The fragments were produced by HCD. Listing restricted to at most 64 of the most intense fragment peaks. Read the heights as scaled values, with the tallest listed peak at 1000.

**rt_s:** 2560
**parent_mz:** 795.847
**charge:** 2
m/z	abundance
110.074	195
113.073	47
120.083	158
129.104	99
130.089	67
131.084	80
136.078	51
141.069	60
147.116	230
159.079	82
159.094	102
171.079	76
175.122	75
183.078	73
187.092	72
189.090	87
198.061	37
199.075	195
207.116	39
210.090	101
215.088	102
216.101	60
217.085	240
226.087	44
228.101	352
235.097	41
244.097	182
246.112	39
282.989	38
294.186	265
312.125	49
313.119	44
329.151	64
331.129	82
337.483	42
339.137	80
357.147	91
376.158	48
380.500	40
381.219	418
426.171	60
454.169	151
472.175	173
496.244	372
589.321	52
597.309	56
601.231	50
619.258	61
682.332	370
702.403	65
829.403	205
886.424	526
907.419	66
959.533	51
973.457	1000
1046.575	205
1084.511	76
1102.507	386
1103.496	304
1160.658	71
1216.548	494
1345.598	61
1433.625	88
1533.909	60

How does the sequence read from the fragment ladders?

For precursor m/z 795.847 and charge 2+: neutral mass 1589.679 Da.

y ions, from the C-terminus, starting at water plus a proton (19.018):
y1 147.116: +128.098 = K
y2 294.186: +147.070 = F
y3 381.219: +87.033 = S
y4 496.244: +115.025 = D
y5 682.332: +186.088 = W
y6 829.403: +147.071 = F
y7 886.424: +57.021 = G
y8 973.457: +87.033 = S
y9 1102.507: +129.050 = E
y10 1216.548: +114.041 = N
y11 1345.598: +129.050 = E
From the last y ion to the whole peptide (MH+): 245.09 = possibly M + N

The b ions, taken from the N-terminus, build up from a proton (1.007):
b2 159.079: +158.072 = possibly A + S, or G + T
b3 246.112: +87.033 = S

What the steps support is [gap 158.072]SENESGFWDSFK; they leave the rest open.

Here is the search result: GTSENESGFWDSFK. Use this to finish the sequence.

The gap of 158.072 is GT, calculated 158.069.
Total: 1589.663 Da calculated, 1589.679 Da from the precursor.

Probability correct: 0.99
Fragment annotation: 147.116 (y1) | 294.186 (y2) | 381.219 (y3) | 496.244 (y4) | 682.332 (y5) | 829.403 (y6) | 886.424 (y7) | 973.457 (y8) | 1102.507 (y9) | 1216.548 (y10) | 1345.598 (y11) | 159.079 (b2) | 246.112 (b3) | 129.104 (y1-H2O) | 130.089 (y1-NH3) | 141.069 (b2-H2O) | 228.101 (b3-H2O) | 357.147 (b4-H2O) | 472.175 (b5-NH3) | 131.084 (a2) | 171.079 (internal TS-H2O) | 189.090 (internal TS) | 199.075 (internal SE-H2O) | 216.101 (internal EN-CO) | 217.085 (internal SE) | 226.087 (internal EN-H2O) | 244.097 (internal EN) | 313.119 (internal SEN-H2O) | 331.129 (internal SEN) | 120.083 (Imm-F) | 159.094 (Imm-W)